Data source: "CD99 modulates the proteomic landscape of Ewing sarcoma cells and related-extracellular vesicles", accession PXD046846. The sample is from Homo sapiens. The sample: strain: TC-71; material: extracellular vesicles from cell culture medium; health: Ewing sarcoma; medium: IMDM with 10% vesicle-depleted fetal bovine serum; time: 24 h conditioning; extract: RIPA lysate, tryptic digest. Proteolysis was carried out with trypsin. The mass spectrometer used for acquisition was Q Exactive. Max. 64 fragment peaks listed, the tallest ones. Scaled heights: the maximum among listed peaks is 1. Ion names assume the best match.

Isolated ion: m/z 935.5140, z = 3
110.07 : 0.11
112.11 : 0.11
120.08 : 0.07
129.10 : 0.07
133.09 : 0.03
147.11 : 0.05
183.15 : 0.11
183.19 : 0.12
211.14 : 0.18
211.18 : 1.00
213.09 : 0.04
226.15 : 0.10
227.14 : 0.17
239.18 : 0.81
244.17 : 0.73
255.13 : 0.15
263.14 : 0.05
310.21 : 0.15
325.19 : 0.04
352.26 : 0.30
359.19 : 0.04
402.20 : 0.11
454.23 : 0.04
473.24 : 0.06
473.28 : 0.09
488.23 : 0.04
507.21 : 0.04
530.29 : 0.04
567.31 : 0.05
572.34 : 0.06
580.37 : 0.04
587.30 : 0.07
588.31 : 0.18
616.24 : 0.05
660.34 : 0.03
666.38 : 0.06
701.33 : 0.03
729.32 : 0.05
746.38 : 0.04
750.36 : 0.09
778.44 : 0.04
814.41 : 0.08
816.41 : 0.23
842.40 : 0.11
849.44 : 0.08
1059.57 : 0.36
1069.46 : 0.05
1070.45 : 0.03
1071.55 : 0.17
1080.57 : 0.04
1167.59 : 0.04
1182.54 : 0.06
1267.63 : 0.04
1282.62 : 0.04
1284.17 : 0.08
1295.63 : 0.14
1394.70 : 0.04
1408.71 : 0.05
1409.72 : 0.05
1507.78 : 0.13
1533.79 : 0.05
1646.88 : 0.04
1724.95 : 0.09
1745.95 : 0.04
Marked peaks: 147.11 y1 +K; 244.17 y2 +P; 359.19 y3 +D; 488.23 y4 +E; 587.30 y5 +V; 750.36 y6 +Y; 849.44 y7 +V; 1059.57 y9 +PL; 530.29 y9++; 1724.95 y15; 239.18 b2 +(+26)-IV; 352.26 b3 +L; 580.37 b5 +LD; 1080.57 b9; 1533.79 b13; 1646.88 b14 +L; 1745.95 b15 +V; 129.10 y1-H2O; 226.15 y2-H2O; 227.14 y2-NH3; 778.44 b7-H2O; 112.11 a1; 211.18 a2; 183.15 internal-PL-CO; 211.14 internal-PL; 213.09 internal-DP; 263.14 internal-VY; 310.21 internal-LVP; 325.19 internal-PLN; 454.23 internal-PLNE; 473.28 internal-PLVY; 507.21 internal-YVED; 567.31 internal-PLNEL; 572.34 internal-PLVYV; 666.38 internal-PLNELV; 110.07 Imm-H; 120.08 Imm-F
Shortlist:
- (+26)-IVLLDESFHPLNELVPLVYVEDPK: fairly high
Mods: an acetaldehyde adduct on the N-terminus
Theoretical neutral mass: 2803.5048 Da
Mass error: +5.5 ppm
Intensity explained: 71%
Bond coverage: 14 of 23
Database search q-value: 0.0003
Protein match: Alpha-2-macroglobulin (A2M, Q7SIH1)
Residues: 148-171
Observed mass: 2803.520 Da
Residues the ladder does not order: I1-V2, L4-D5, E6-H9, P10-E13, P16-L17